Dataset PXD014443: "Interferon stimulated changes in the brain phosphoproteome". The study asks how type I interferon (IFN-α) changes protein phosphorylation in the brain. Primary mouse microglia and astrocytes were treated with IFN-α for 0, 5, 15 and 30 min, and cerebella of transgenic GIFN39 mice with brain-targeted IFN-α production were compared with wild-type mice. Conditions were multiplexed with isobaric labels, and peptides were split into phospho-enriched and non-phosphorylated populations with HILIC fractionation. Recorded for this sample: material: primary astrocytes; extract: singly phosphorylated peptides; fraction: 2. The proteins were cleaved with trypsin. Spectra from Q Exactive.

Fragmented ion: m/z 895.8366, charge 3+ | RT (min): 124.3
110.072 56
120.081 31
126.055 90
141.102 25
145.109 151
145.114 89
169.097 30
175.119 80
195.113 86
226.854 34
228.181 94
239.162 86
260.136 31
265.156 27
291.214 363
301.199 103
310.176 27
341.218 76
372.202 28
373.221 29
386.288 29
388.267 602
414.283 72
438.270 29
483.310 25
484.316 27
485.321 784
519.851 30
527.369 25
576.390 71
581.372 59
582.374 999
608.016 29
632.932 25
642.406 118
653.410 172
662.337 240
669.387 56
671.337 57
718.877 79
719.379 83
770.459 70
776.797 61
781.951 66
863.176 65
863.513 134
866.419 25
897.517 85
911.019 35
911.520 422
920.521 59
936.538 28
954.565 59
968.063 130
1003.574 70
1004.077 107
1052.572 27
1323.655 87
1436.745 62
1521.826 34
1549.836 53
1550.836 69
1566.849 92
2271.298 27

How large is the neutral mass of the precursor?
That works out to 2684.488 Da: (m/z − 1.00728) × 3.

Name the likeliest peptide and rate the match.
(+144.10)-DIIRQPS(+79.97)EEEIIK(+144.10)LAPPPK(+144.10)
Estimated probability: 0.99

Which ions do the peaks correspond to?
y(1) at 291.214 | y(2) at 388.267 | y(3) at 485.321 | y(4) at 582.374 | y(5) at 653.410 | y(7)(2+) at 519.851 | y(8)(2+) at 576.390 | y(9)(2+) at 632.932 | b(1) at 260.136 | b(2) at 373.221 | b(4) at 642.406 | b(5) at 770.459 | b(15)(2+) at 1052.572 | b(7)-H3PO4 at 936.538 | b(10)-H3PO4 at 1323.655 | b(10)-H3PO4(2+) at 662.337 | b(11)-H3PO4 at 1436.745 | b(11)-H3PO4(2+) at 718.877 | b(12)-H3PO4 at 1549.836 | b(13)-H3PO4(2+) at 911.520 | b(14)-H3PO4(2+) at 968.063 | b(15)-H3PO4(2+) at 1003.574 | precursor-H3PO4(3+) at 863.176 | internal-AP-CO at 141.102 | internal-AP at 169.097 | internal-PP at 195.113 | internal-IK(+144.10) at 386.288 | intact tag at 145.109 | b(11)-H3PO4(2+) isotope at 719.379 | precursor-H3PO4(3+) isotope at 863.513 | b(15)-H3PO4(2+) isotope at 1004.077 | b(12)-H3PO4 isotope at 1550.836

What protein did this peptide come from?
Astrocytic phosphoprotein PEA-15 (Pea15, Q62048), residues 110 to 128.

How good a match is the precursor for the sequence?
Referenced to the computed m/z of 895.8366, the error is 0.0 ppm.

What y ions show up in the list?
y1, y2, y3, y4, y5, y7, y8 and y9.

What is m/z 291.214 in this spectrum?
The signal at m/z 291.214 corresponds to y(1), namely the last residue (K), charge 1+.